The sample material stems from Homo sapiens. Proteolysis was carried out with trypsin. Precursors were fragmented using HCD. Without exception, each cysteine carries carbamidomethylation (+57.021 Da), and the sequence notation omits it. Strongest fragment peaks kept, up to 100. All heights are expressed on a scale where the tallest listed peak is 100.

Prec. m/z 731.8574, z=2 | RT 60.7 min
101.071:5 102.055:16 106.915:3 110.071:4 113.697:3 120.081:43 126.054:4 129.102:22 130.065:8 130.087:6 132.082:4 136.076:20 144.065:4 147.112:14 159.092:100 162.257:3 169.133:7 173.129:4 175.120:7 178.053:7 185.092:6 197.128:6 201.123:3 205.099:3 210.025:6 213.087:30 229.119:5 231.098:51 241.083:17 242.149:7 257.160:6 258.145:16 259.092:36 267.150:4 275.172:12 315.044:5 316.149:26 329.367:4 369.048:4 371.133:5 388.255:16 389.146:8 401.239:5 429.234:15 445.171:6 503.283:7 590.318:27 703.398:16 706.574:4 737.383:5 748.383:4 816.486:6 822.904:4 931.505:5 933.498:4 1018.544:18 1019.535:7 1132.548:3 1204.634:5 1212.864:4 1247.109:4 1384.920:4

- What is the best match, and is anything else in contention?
  (+42.01)-SEWSDLLSDLQK
Conf.: almost certain

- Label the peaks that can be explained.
  159.092 (immonium W), 231.098 (a2), 259.092 (b2), 590.318 (y5), 316.149 (int(SDL)), 129.102 (y1-H2O), 1018.544 (y9), 241.083 (b2-H2O), 258.145 (y2-NH3), 388.255 (y3), 703.398 (y6), 102.055 (a1), 429.234 (int(SDLL)), 147.112 (y1), 275.172 (y2), 389.146 (int(WSD)), 242.149 (int(LQ)), 503.283 (y4), 257.160 (y2-H2O), 445.171 (b3), 130.087 (y1-NH3), 816.486 (y7), 371.133 (int(WSD-H2O)), 931.505 (y8), 229.119 (int(DL)), 101.071 (immonium Q), 1204.634 (y10), 173.129 (int(LS-CO)), 201.123 (int(LS))

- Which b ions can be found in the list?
  b2 and b3.

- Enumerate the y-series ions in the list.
  y1, y2, y3, y4, y5, y6, y7, y8, y9 and y10.

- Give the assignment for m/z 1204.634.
  The signal at m/z 1204.634 is annotated y10: the last 10 residues (WSDLLSDLQK), charge 1+.